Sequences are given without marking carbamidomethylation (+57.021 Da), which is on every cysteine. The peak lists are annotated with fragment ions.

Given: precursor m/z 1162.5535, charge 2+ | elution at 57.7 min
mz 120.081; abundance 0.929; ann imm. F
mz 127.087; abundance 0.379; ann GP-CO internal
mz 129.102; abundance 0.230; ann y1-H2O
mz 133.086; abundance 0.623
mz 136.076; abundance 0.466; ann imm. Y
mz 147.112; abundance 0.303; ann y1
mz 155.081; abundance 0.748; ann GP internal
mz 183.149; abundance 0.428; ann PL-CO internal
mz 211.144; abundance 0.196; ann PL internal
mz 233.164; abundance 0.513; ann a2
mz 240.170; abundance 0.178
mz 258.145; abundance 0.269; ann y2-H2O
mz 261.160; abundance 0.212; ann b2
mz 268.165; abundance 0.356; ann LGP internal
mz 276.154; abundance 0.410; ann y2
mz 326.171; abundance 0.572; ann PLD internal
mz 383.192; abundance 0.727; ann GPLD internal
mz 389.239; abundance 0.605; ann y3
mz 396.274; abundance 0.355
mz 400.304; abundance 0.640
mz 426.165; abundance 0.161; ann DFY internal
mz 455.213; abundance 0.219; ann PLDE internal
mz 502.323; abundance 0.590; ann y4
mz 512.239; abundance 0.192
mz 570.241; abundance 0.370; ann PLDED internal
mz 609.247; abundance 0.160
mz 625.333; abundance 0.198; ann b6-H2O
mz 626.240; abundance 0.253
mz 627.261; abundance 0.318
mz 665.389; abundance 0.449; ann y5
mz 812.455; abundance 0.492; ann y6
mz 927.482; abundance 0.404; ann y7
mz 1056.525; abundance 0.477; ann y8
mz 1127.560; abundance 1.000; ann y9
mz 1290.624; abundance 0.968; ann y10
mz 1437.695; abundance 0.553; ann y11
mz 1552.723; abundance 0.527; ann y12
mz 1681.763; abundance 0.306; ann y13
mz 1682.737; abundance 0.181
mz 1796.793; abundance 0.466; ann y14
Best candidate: FLGPLDEDFYAEDFYLLEK 99%
Formula: C112H154N20O34; Theoretical neutral mass: 2323.0936 Da; Precursor mass error: -0.5 ppm; Explained intensity: 83%; Backbone bonds with an ion: 15 of 18; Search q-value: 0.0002; Protein: UDP-glucose:glycoprotein glucosyltransferase 2 (UGGT2, Q9NYU1); Residues: 879-897; Taxon: Homo sapiens

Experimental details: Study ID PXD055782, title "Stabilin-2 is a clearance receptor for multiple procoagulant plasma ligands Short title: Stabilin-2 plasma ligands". In terms of species, the sample is from Homo sapiens. Experimental condition: material: cultured cells incubated with human plasma; treatment: human plasma and biotin (TurboID proximity labeling); extract: streptavidin pull-down of biotinylated proteins. Enzyme: trypsin. Fragmentation: HCD; instrument: Q Exactive.